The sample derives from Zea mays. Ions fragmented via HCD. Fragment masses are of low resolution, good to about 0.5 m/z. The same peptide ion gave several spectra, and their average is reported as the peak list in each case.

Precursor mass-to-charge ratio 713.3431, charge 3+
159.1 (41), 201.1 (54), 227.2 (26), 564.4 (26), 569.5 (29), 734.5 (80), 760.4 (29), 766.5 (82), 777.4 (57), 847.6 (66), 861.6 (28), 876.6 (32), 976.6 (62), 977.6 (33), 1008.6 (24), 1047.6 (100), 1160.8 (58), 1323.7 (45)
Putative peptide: SNPDADSQYLAELLAEHHK
Conf.: 0.90
Modifications: none; Chemical formula: C92H140N26O33; Cleavages seen: 6 of 18; Order not fixed by the main ion series: S1-Q8, L14-K19
Fragment annotation: 734.5 y6, 847.6 y7, 976.6 y8, 977.6 y8+i, 1047.6 y9, 1160.8 y10, 1323.7 y11